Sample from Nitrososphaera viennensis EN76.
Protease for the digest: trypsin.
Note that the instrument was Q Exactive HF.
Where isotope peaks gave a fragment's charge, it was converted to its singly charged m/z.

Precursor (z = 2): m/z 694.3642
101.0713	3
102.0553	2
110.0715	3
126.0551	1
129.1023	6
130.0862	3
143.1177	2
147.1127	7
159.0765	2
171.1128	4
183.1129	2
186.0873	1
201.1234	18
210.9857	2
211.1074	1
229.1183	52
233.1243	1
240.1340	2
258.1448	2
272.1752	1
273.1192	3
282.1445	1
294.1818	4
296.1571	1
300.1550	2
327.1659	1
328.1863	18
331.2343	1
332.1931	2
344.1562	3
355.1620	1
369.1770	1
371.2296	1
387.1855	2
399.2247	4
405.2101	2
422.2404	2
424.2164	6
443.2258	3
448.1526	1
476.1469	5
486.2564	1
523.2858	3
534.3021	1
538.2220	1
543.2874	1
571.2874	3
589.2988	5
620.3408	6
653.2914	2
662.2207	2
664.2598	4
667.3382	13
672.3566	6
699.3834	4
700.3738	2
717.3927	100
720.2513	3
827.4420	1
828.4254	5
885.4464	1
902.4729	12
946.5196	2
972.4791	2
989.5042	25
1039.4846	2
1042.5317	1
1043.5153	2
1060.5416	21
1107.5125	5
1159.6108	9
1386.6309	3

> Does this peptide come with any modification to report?
No, nothing to report.

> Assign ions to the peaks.
147.1127  y1
294.1818  y2
422.2404  y3
523.2858  y4
620.3408  y5
717.3927  y6
902.4729  y8
989.5042  y9
1060.5416  y10
1159.6108  y11
229.1183  b2
328.1863  b3
399.2247  b4
486.2564  b5
129.1023  y1-H2O
130.0862  y1-NH3
405.2101  y3-NH3
699.3834  y6-H2O
827.4420  y7-H2O
828.4254  y7-NH3
885.4464  y8-NH3
443.2258  y8-NH3++
972.4791  y9-NH3
1042.5317  y10-H2O
1043.5153  y10-NH3
211.1074  b2-H2O
201.1234  a2
371.2296  a4
143.1177  internal-VA-CO
159.0765  internal-AS
171.1128  internal-VA
186.0873  internal-GQ
240.1340  internal-VAS-H2O
258.1448  internal-VAS
273.1192  internal-SGQ
282.1445  internal-EVA-H2O
300.1550  internal-EVA
327.1659  internal-PTQ
344.1562  internal-ASGQ
387.1855  internal-EVAS
424.2164  internal-QPPT
571.2874  internal-PPTQF
101.0713  immonium Q
102.0553  immonium E

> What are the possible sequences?
VEVASGQPPTQFK (confident, 99%)

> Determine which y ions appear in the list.
y1, y2, y3, y4, y5, y6, y8, y9, y10 and y11.

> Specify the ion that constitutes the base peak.
The peak at m/z 717.3927 belongs to y6, i.e. the last 6 residues (PPTQFK), charge 1+.

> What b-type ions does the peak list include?
b2, b3, b4 and b5.